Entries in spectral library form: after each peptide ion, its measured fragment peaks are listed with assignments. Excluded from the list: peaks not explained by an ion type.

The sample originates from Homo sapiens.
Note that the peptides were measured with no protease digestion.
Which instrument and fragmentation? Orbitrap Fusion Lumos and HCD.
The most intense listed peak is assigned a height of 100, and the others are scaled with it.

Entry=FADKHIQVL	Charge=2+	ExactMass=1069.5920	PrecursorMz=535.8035
mass         int          Ion
--------------------------------------
110.071      9            immonium H
120.081      85           immonium F
132.102      26           y1
191.118      34           a2
219.113      22           b2
231.170      30           y2
341.218      10           y3-H2O
412.208      30           b7-NH3(2+)
420.722      100          b7(2+)
462.230      14           b4
462.270      8            y8(2+)
470.256      33           b8(2+)
581.283      28           b5-H2O
599.294      15           b5
712.379      37           b6
840.437      43           b7
852.496      18           y7
923.538      13           y8
Posterior probability: 0.99

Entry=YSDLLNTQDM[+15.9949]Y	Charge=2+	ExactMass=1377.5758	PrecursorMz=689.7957
mass         int          Ion
--------------------------------------
136.076      100          immonium Y
182.081      26           y1
201.123      9            internal-DL-CO
216.098      5            internal-NT
223.108      23           a2
228.134      6            internal-LN
229.118      9            internal-DL
244.092      6            internal-QD
251.103      18           b2
263.069      27           internal-DM[+15.9949]
265.118      13           y2-CH4SO
316.150      17           internal-SDL
327.129      6            internal-TQD-H2O
329.116      26           y2
342.202      9            internal-DLL
345.140      13           internal-TQD
348.119      33           b3-H2O
366.129      83           b3
380.144      9            y3-CH4SO
391.129      5            internal-QDM[+15.9949]
429.235      16           internal-SDLL
444.144      24           y3
451.219      23           a4
459.185      11           internal-NTQD
461.203      6            b4-H2O
479.214      25           b4
492.175      8            internal-TQDM[+15.9949]
554.191      9            y4-H2O
564.304      14           a5
572.205      11           y4
574.286      7            b5-H2O
592.299      15           b5
655.241      6            y5-H2O
673.252      18           y5
706.340      9            b6
723.295      12           y6-CH4SO
769.284      7            y6-H2O
770.269      9            y6-NH3
787.291      8            y6
836.377      9            y7-CH4SO
1050.471     6            b9
Posterior probability: 0.99

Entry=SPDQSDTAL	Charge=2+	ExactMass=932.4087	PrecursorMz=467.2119
mass         int          Ion
--------------------------------------
132.102      100          y1
203.139      22           y2
428.177      25           b4
515.211      12           b5
630.237      24           b6
713.274      44           b7-H2O
731.284      27           b7
784.308      12           b8-H2O
802.320      11           b8
Posterior probability: 0.99

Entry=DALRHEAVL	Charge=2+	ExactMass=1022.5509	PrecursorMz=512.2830
mass         int          Ion
--------------------------------------
132.102      4            y1
143.118      2            internal-AV-CO
159.077      2            a2
171.113      2            internal-AV
187.071      2            b2
201.087      1            internal-EA
231.170      7            y2
297.161      4            b5(2+)
300.155      1            b3
361.683      33           b6(2+)
388.196      2            b7-H2O(2+)
388.689      1            b7-NH3(2+)
397.201      100          b7(2+)
446.736      20           b8(2+)
454.770      1            y8(2+)
456.254      3            b4
503.278      2            precursor-H2O(2+)
565.320      1            a5
593.316      8            b5
694.363      1            a6
722.358      11           b6
724.411      3            y6
765.400      3            a7
776.369      1            b7-NH3
793.396      33           b7
837.495      3            y7
864.469      3            a8
892.464      9            b8
Posterior probability: 0.99

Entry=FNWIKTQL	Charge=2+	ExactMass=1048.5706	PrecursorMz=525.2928
mass         int          Ion
--------------------------------------
120.081      100          immonium F
132.102      37           y1
159.092      22           immonium W
230.113      13           internal-TQ
234.124      9            a2
242.186      7            internal-IK
243.134      10           y2-NH3
245.092      25           b2-NH3
262.119      55           b2
272.176      9            internal-WI-CO
300.171      6            internal-WI
361.209      9            y3
448.198      17           b3
472.278      8            y4-NH3
489.306      42           y4
529.314      9            internal-WIKT
602.388      39           y5
770.452      7            y6-H2O
771.439      7            y6-NH3
788.468      34           y6
901.463      7            b7-NH3
902.512      7            y7
Posterior probability: 0.99